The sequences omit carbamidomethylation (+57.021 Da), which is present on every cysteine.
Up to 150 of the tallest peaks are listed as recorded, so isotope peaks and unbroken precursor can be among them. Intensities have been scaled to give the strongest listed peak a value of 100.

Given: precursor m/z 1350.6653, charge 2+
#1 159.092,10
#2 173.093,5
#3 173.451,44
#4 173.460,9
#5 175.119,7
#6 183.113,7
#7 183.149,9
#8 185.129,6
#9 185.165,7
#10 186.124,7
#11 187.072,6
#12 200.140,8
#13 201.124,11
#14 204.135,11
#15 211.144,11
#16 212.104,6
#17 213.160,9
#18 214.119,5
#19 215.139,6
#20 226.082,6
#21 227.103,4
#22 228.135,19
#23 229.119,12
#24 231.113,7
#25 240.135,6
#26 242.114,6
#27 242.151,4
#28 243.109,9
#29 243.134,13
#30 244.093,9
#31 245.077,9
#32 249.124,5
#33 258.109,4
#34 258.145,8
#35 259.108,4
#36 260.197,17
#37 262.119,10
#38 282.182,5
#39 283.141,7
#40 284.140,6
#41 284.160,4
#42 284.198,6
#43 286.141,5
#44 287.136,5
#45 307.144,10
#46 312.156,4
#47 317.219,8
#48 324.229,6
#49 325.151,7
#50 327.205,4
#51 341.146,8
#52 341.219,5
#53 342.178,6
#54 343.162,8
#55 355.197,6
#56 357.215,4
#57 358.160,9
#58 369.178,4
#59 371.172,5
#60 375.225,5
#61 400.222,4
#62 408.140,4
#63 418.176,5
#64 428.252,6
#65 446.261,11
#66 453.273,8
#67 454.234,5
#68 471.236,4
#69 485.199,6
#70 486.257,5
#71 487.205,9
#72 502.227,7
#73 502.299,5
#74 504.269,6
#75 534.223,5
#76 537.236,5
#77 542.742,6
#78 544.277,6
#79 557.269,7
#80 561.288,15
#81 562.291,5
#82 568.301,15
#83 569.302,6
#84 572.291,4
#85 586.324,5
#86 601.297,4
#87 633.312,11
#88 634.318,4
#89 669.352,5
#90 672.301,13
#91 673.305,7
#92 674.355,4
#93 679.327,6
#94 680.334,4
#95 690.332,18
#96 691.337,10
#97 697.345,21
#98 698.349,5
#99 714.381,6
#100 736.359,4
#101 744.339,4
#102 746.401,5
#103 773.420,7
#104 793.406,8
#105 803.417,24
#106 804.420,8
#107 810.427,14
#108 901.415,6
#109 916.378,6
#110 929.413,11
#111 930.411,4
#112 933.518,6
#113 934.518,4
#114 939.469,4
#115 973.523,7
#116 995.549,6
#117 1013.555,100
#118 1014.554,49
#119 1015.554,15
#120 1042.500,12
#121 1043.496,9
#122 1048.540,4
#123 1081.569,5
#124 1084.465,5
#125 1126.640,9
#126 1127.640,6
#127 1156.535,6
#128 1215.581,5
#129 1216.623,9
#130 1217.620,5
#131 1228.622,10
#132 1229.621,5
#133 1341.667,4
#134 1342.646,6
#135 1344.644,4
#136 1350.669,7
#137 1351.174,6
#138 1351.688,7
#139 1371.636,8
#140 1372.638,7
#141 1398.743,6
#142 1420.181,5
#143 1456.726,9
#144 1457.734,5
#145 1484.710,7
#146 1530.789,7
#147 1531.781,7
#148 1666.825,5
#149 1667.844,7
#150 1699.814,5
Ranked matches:
1) DLGRDDAWINSQIGWNLLEEDLK (99%)
Modifications: none; Formula: C119H182N32O40; Error: -1.1 ppm; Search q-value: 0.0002; Protein match: Tetratricopeptide repeat protein (HMPREF0397_1350, D5RDR5); Observed mass: 2699.316 Da
Peak assignments: 159.092 (W immonium), 201.124 (a2), 229.119 (b2), 258.145 (a3), 260.197 (y2), 286.141 (b3), 357.215 (y3-H2O), 375.225 (y3), 486.257 (y4-H2O), 504.269 (y4), 557.269 (b5), 633.312 (y5), 634.318 (y5 isotope), 672.301 (b6), 673.305 (b6 isotope), 746.401 (y6), 901.415 (a8), 929.413 (b8), 930.411 (b8 isotope), 973.523 (y8), 1042.500 (b9), 1043.496 (b9 isotope), 1156.535 (b10), 1216.623 (y10), 1217.620 (y10 isotope), 1341.667 (precursor-H2O^2+), 1350.669 (precursor^2+), 1351.174 (precursor^2+ isotope), 1371.636 (b12), 1372.638 (b12 isotope), 1456.726 (a13), 1457.734 (a13 isotope), 1484.710 (b13)

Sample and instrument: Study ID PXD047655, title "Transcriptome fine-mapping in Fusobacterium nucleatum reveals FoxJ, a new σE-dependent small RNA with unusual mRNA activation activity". Organism of origin: Fusobacterium nucleatum subsp. nucleatum ATCC 23726. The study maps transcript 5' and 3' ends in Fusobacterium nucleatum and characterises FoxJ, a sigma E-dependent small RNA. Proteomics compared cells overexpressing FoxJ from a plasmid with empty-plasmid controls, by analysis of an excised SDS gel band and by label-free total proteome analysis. Protease for the digest: trypsin. Tandem mass spectra were obtained on Orbitrap Fusion by means of HCD fragmentation.